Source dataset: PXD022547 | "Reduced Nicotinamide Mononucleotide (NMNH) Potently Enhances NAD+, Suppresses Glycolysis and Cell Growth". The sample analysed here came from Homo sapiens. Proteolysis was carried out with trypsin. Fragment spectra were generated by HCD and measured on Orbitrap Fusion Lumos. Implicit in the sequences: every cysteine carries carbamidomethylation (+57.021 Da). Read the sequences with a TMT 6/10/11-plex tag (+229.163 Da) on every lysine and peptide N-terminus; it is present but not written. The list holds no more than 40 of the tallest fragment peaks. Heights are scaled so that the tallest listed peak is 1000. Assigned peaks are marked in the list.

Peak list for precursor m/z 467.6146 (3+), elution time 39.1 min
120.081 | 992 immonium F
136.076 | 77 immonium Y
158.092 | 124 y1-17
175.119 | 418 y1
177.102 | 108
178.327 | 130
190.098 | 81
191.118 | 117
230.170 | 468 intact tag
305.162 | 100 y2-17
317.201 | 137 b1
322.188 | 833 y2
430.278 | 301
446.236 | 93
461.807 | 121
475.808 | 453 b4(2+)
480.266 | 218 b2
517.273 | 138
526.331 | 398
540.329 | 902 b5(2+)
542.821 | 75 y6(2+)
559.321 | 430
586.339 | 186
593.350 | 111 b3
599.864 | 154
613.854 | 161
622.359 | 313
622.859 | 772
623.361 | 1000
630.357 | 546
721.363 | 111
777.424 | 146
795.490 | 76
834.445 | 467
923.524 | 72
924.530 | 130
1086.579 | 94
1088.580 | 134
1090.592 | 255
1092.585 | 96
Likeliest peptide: SYLKEFR (very high, 99%)
PTMs: only the fixed ones
Formula: C60[13C]8H107N13[15N]2O16
Mass error: -0.7 ppm
Explained intensity: 43%
Observed mass: 1399.822 Da
Stretches of unproven order: none